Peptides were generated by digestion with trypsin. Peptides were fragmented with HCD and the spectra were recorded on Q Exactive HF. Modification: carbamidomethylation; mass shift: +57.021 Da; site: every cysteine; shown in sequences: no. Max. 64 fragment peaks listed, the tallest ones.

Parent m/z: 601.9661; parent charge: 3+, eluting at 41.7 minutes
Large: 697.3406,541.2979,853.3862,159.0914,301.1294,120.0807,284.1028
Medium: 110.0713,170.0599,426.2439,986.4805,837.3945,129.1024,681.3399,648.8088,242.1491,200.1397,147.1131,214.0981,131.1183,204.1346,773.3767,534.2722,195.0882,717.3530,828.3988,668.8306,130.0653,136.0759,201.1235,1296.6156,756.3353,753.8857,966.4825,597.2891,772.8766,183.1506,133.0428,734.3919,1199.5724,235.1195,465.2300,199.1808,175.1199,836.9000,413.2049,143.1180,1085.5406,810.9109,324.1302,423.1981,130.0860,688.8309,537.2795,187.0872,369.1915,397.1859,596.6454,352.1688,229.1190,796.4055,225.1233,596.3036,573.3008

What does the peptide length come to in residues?
Length: 16 residues.

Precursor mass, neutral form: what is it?
1802.876 Da, the result of (m/z minus 1.00728) times 3.

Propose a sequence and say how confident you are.
IQEPHNVGTFFGCIGK (confident, 99%)

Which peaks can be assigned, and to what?
110.0713: Imm-H
120.0807: Imm-F
129.1024: y1-H2O+
130.0860: y1-NH3+
133.0428: Imm-C(cam)
147.1131: y1+
204.1346: y2+
225.1233: b2-NH3+
242.1491: b2+
352.1688: FFG internal
465.2300: y8++
534.2722: y5+
668.8306: y12++
681.3399: y6+
717.3530: y13++
772.8766: y14-H2O++
773.3767: y14-NH3++
828.3988: y7+
836.9000: y15-H2O++
837.3945: y15-NH3++
986.4805: y9+
1085.5406: y10+
1199.5724: y11+

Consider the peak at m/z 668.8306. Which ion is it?
m/z 668.8306 = y12++; the last 12 residues (HNVGTFFGCIGK), charge 2+.

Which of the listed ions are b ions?
b2.